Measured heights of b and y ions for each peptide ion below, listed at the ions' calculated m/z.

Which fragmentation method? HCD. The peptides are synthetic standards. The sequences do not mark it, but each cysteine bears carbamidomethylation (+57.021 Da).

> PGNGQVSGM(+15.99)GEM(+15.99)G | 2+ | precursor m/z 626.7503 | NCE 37
155.0815 : 17 "b2"; 223.0747 : 100 "y2"; 269.1244 : 48 "b3"; 326.1459 : 40 "b4"; 454.2045 : 71 "b5"; 553.2729 : 28 "b6"
556.1741 : 10 "y5"; 640.3049 : 13 "b7"; 901.3832 : 12 "b10"; 1030.4258 : 13 "b11"

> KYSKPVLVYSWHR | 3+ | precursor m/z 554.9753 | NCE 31
156.5926 : 1 "y2^2+"; 175.1190 : 20 "y1"; 249.6322 : 1 "y3^2+"; 292.1656 : 6 "b2"; 293.1483 : 5 "y4^2+"; 302.6763 : 2 "b5^2+"
312.1779 : 11 "y2"; 352.2105 : 6 "b6^2+"; 374.6799 : 18 "y5^2+"; 379.1976 : 6 "b3"; 408.7525 : 11 "b7^2+"; 424.2141 : 6 "y6^2+"
458.2867 : 6 "b8^2+"; 480.7561 : 4 "y7^2+"; 498.2572 : 19 "y3"; 507.2926 : 9 "b4"; 530.2903 : 1 "y8^2+"; 539.8184 : 1 "b9^2+"
578.8167 : 14 "y9^2+"; 585.2892 : 58 "y4"; 604.3453 : 1 "b5"; 642.8642 : 4 "y10^2+"; 686.3802 : 7 "y11^2+"; 703.4138 : 10 "b6"
744.9036 : 1 "b12^2+"; 748.3525 : 100 "y5"; 767.9119 : 11 "y12^2+"; 816.4978 : 10 "b7"; 847.4210 : 41 "y6"; 915.5662 : 7 "b8"
960.5050 : 17 "y7"; 1059.5735 : 3 "y8"; 1078.6295 : 1 "b9"; 1156.6262 : 17 "y9"; 1165.6616 : 1 "b10"

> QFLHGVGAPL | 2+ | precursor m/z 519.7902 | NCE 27
132.1019 : 1 "y1"; 229.1547 : 100 "y2"; 276.1343 : 1 "b2"; 300.1918 : 2 "y3"; 357.2133 : 1 "y4"; 370.1979 : 1 "b7^2+"
405.7165 : 3 "b8^2+"; 454.2429 : 3 "b9^2+"; 513.3031 : 1 "y6"; 526.2772 : 2 "b4"; 583.2987 : 1 "b5"; 650.3621 : 1 "y7"
682.3671 : 6 "b6"; 739.3886 : 6 "b7"; 763.4461 : 2 "y8"; 810.4257 : 45 "b8"; 910.5145 : 1 "y9"

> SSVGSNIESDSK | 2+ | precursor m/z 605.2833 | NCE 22
147.1128 : 5 "y1"; 175.0713 : 20 "b2"; 234.1448 : 12 "y2"; 274.1397 : 11 "b3"; 331.1612 : 11 "b4"; 349.1718 : 4 "y3"
418.1932 : 5 "b5"; 436.2038 : 15 "y4"; 468.7171 : 3 "y9^2+"; 518.2513 : 100 "y10^2+"; 532.2361 : 3 "b6"; 561.7673 : 10 "y11^2+"
565.2464 : 28 "y5"; 645.3203 : 6 "b7"; 678.3304 : 12 "y6"; 774.3629 : 6 "b8"; 792.3734 : 15 "y7"; 861.3948 : 2 "b9"
879.4054 : 21 "y8"; 936.4269 : 91 "y9"; 976.4218 : 3 "b10"; 1035.4952 : 16 "y10"

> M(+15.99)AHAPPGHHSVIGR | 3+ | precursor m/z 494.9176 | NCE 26
219.0798 : 4 "b2"; 334.6956 : 63 "y6^2+"; 356.1387 : 14 "b3"; 408.1845 : 7 "b8^2+"; 427.1758 : 15 "b4"; 431.7357 : 7 "y8^2+"
444.2929 : 12 "y4"; 476.7140 : 12 "b9^2+"; 520.2300 : 5 "b10^2+"; 528.7885 : 100 "y10^2+"; 531.3250 : 54 "y5"; 564.3071 : 28 "y11^2+"
632.8365 : 20 "y12^2+"; 668.3839 : 16 "y6"; 678.3028 : 7 "b7"; 815.3617 : 29 "b8"

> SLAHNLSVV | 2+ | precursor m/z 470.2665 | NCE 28
118.0863 : 100 "y1"; 201.1234 : 21 "b2"; 217.1547 : 52 "y2"; 272.1605 : 25 "b3"; 523.2623 : 28 "b5"; 636.3464 : 50 "b6"
723.3784 : 63 "b7"; 822.4468 : 23 "b8"

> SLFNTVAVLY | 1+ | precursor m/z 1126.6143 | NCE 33
182.0812 : 2 "y1"; 201.1234 : 52 "b2"; 295.1652 : 22 "y2"; 348.1918 : 48 "b3"; 462.2347 : 58 "b4"; 563.2824 : 100 "b5"
662.3508 : 44 "b6"; 733.3879 : 67 "b7"; 779.4298 : 4 "y7"; 832.4564 : 22 "b8"; 945.5404 : 3 "b9"